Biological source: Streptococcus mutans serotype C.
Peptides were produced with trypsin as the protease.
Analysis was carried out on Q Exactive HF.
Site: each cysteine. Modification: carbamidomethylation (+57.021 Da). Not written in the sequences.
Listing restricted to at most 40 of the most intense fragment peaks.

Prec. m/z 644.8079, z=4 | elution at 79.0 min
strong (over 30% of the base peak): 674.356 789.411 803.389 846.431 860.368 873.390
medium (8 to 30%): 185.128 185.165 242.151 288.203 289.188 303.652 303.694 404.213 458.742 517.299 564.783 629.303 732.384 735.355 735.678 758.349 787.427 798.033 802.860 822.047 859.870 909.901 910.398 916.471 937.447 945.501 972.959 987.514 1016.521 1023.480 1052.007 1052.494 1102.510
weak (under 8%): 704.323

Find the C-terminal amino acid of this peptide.
R, arginine.

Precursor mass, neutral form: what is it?
The calculation (m/z − 1.00728) × 4 returns 2575.202 Da.

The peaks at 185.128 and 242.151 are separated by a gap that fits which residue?
The residue mass of glycine (G) is 57.021, which matches the gap of 57.023.

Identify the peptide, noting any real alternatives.
LAGMTGTAKTEEEEFREIYNMR (prob. 99%)

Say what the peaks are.
y8²⁺ = 564.783; y9²⁺ +E = 629.303; y11²⁺ +EE = 758.349; y13²⁺ +TE = 873.390; y14²⁺ +K = 937.447; y15²⁺ +A = 972.959; y16²⁺ +T = 1023.480; y17²⁺ +G = 1052.007; y18²⁺ +T = 1102.510; y18³⁺ = 735.355; y20³⁺ +GM = 798.033; b2 +LA = 185.128; b3 +G = 242.151
Looks chimeric with: DFKPDTVIAVGGGSALDAAK [z=3] - y3 = 289.188; y4 = 404.213; y5 = 517.299; b6 = 704.323; y8 = 732.384; y9 = 789.411; b7 = 803.389; y10 = 846.431; b8 = 916.471; y11 = 945.501; b9 = 987.514